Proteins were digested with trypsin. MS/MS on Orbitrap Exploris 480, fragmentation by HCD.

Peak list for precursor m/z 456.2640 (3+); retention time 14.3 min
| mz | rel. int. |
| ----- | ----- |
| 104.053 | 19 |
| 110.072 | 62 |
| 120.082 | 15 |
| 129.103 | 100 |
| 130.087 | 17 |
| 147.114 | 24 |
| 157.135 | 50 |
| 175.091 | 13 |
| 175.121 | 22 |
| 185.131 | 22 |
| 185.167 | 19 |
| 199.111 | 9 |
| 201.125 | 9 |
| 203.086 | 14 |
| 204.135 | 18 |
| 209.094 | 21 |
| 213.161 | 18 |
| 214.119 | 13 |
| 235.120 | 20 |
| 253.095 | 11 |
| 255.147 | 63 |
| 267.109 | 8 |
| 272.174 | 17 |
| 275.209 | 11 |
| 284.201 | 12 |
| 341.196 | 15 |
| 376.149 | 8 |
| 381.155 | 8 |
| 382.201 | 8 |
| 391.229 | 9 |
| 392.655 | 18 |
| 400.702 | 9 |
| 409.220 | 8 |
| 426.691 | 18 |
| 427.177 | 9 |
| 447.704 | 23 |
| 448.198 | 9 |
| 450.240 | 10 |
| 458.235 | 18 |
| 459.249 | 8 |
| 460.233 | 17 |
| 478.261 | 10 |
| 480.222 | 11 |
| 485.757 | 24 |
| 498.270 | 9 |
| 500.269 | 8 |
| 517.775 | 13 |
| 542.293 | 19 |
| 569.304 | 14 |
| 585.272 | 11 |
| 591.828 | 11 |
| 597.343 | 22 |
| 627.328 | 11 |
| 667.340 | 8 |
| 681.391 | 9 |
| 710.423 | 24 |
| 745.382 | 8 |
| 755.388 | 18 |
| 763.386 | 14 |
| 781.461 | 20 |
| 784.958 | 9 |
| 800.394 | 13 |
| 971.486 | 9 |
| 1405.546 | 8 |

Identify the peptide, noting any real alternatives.
- AIVLAVSHDADKK (confidence 0.99)

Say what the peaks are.
110.072 = imm H, 129.103 = y(1)-H2O, 130.087 = y(1)-NH3, 147.114 = y(1), 157.135 = a(2), 185.131 = b(2), 275.209 = y(2), 284.201 = b(3), 400.702 = y(7)^2+, 450.240 = y(8)^2+, 485.757 = y(9)^2+, 542.293 = y(10)^2+, 591.828 = y(11)^2+, 800.394 = y(7)

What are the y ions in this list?
y1, y2, y7, y8, y9, y10 and y11.

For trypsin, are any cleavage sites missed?
1, located after K12.

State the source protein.
histidine kinase (C3Y92_17550, A0A4P6HRS2, Solidesulfovibrio carbinolicus), residues 485 to 497.